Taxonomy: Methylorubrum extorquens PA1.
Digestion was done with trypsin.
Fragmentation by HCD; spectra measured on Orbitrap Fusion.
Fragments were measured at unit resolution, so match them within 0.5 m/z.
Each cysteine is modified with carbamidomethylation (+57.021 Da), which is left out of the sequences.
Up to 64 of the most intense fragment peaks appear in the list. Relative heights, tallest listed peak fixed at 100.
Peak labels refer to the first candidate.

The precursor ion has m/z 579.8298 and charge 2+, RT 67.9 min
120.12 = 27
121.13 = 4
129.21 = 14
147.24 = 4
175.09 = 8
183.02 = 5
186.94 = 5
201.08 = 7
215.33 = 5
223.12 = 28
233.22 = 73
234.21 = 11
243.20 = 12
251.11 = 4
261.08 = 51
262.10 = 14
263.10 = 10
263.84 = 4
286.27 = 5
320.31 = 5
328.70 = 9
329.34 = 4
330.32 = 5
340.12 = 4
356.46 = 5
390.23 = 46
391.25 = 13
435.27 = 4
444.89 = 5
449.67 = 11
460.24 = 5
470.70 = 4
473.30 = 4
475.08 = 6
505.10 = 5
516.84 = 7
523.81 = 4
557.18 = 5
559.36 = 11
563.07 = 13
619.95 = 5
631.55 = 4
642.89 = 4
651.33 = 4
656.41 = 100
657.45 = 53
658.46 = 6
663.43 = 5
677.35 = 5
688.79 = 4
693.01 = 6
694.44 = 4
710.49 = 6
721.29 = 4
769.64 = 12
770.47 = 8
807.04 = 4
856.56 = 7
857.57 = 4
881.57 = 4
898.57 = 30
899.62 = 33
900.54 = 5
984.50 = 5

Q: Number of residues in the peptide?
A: Length: 10 residues.

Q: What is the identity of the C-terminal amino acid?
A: Arginine, i.e. R.

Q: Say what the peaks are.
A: 175.09 is y1 +R | 559.36 is y5 | 656.41 is y6 +P | 328.70 is y6++ | 769.64 is y7 +I | 898.57 is y8 +E | 449.67 is y8++ | 261.08 is b2 +FL | 390.23 is b3 +E | 984.50 is b9 | 881.57 is y8-NH3 | 243.20 is b2-H2O | 233.22 is a2 | 391.25 is b3 isotope | 657.45 is y6 isotope

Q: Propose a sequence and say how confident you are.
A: FLEIPAEAIR (prob. 98%)

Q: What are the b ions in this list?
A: b2, b3 and b9.

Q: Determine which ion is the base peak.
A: Ion y6 is the peak at m/z 656.41: the last 6 residues (PAEAIR), charge 1+.

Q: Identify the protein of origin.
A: Glycine--tRNA ligase beta subunit (glyS, B7KUK7), residues 271 to 280.